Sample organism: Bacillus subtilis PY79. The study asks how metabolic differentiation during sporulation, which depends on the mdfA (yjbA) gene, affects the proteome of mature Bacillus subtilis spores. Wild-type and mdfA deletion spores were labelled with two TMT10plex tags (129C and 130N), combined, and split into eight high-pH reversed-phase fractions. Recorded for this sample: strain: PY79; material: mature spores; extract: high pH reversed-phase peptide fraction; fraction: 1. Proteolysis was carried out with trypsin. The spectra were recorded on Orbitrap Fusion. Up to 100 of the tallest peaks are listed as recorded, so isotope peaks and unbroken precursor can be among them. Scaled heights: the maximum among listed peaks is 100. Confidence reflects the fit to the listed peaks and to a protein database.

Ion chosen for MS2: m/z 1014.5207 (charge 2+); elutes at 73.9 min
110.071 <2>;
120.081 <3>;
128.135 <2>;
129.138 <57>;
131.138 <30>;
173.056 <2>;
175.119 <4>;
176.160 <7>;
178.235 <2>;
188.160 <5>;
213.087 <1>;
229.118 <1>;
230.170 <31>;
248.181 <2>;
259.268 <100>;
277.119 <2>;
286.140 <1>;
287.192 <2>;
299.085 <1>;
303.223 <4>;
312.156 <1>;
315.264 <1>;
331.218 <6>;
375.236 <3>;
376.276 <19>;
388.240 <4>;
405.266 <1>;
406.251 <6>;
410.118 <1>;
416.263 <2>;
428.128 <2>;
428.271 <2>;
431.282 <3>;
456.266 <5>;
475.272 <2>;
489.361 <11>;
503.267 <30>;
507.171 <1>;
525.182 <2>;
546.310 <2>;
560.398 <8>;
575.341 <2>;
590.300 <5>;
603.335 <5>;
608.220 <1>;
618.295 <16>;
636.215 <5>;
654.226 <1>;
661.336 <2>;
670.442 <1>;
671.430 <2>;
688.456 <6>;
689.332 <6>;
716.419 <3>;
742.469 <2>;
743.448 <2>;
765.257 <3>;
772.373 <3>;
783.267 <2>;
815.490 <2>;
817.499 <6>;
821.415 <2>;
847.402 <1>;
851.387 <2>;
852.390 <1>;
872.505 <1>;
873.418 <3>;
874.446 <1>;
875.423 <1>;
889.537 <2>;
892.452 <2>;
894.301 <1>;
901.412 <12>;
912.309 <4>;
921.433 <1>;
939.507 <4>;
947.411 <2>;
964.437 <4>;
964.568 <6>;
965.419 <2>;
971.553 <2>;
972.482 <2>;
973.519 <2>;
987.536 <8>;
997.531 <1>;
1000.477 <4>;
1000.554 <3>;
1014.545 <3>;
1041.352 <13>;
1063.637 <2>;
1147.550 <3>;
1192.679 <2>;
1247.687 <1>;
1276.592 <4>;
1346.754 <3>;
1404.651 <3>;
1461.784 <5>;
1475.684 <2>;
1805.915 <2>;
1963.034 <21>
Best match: (tmt)-TGN(deam)DAM(ox)EVFEQALK(tmt) (near certain)
Modifications: a TMT 6/10/11-plex tag on the N-terminus, deamidation on N3, oxidation on M6 and a TMT 6/10/11-plex tag on K14; Formula: C82[13C]8H144N18[15N]2O30S; Monoisotopic mass: 2027.0287 Da; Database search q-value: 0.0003; Protein: Small ribosomal subunit protein uS7 (rpsG, P21469); Protein positions: 54-67; Species: Bacillus subtilis; Precursor neutral mass: 2027.027 Da; Residues the ladder does not order: none
Annotated peaks: 120.08 (imm. F), 128.14 (reporter), 129.14 (reporter), 131.14 (reporter), 230.17 (intact tag), 303.22 (a1), 331.22 (b1), 376.28 (y1), 388.24 (b2), 475.27 (a3), 489.36 (y2), 503.27 (b3), 560.40 (y3), 590.30 (a4), 618.30 (b4), 661.34 (a5), 670.44 (y4-H2O), 671.43 (y4-NH3), 688.46 (y4), 689.33 (b5), 772.37 (b6-CH4SO), 817.50 (y5), 901.41 (b7-CH4SO), 964.57 (y6), 965.42 (b7), 1000.48 (b8-CH4SO), 1063.64 (y7), 1147.55 (b9-CH4SO), 1192.68 (y8), 1276.59 (b10-CH4SO), 1346.75 (y10-CH4SO), 1404.65 (b11-CH4SO), 1461.78 (y11-CH4SO), 1475.68 (b12-CH4SO)